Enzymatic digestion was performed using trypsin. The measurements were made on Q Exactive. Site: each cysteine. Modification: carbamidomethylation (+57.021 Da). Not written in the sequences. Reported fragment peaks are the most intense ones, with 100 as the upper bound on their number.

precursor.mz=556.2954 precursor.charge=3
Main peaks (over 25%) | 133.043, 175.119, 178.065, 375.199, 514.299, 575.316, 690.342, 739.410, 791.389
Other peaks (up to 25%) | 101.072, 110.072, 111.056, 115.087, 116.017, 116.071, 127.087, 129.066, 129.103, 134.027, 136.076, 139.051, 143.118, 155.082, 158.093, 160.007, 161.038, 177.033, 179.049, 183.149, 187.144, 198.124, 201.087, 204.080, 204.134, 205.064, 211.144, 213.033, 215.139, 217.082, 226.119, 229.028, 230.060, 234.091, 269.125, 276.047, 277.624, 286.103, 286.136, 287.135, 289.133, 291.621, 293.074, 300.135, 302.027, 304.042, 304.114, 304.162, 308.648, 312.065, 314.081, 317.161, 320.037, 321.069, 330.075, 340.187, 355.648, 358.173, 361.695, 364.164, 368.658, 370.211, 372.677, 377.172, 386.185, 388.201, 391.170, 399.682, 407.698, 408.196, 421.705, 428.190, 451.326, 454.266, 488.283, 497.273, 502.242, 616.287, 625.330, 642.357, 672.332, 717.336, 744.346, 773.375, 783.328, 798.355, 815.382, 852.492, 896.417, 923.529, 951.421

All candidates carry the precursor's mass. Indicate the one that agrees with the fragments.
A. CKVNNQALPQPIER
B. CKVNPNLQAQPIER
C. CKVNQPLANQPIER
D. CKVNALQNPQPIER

A. Totals of matched b and y ions: 17 for A, 7 for B, 7 for C and 9 for D.

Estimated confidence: firm
Fragment annotation: imm. Q 101.072 | a1 133.043 | y1-NH3 158.093 | y1 175.119 | LP-CO internal 183.149 | PQ-CO internal 198.124 | LP internal 211.144 | PQ internal 226.119 | y2-NH3 287.135 | b2 289.133 | b5-NH3²⁺ 300.135 | y2 304.162 | b5²⁺ 308.648 | PIE internal 340.187 | y6-NH3²⁺ 361.695 | b6-NH3²⁺ 364.164 | y6²⁺ 370.211 | b6²⁺ 372.677 | b3 388.201 | b7-NH3²⁺ 399.682 | b7²⁺ 408.196 | NNQA internal 428.190 | y4-NH3 497.273 | b4 502.242 | y4 514.299 | b5 616.287 | y5-NH3 625.330 | y5 642.357 | y6 739.410 | b6 744.346 | b7-NH3 798.355 | b7 815.382 | y7 852.492 | y8 923.529
Apparently also in the isolation window: CCTDSLAER, 2+, precursor 556.23. Ions: b2 321.069 | y3 375.199 | y4 488.283 | y5 575.316 | y6 690.342 | y7 791.389 | y8 951.421